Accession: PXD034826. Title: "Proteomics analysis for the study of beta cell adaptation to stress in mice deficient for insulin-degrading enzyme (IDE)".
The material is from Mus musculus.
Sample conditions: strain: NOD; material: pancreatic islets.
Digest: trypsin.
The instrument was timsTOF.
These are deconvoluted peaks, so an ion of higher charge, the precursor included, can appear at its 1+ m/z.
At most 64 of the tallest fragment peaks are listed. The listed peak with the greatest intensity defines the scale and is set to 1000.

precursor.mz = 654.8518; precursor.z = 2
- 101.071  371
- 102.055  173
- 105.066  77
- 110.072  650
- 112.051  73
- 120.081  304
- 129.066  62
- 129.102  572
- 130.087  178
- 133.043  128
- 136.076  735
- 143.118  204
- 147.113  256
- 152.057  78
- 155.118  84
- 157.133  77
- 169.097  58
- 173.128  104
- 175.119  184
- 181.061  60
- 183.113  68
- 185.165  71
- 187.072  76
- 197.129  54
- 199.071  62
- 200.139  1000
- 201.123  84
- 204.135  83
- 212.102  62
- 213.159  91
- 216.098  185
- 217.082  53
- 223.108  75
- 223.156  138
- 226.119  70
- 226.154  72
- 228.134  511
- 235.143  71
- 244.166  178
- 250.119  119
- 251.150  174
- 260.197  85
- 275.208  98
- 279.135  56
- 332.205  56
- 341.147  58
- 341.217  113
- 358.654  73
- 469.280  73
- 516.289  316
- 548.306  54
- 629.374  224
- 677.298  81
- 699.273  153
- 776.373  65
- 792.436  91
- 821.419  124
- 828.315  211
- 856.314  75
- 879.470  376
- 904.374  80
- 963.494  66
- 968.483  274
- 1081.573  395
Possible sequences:
- [Carbamidomethyl]-AVIFC[Carbamidomethyl]LSADKK, probability 75%
- other, probability 25%
Observed mass: 1307.689 Da
What each peak is: 200.139 = a2+, 129.102 = y1-H2O+, 228.134 = b2+, 1081.573 = y9+, 101.071 = a1+, 120.081 = immonium F, 968.483 = y8+, 147.113 = y1+, 130.087 = y1-NH3+, 133.043 = immonium C(cam), 821.419 = y7+, 341.217 = b3+, 275.208 = y2+, 129.066 = b1+, 548.306 = y5+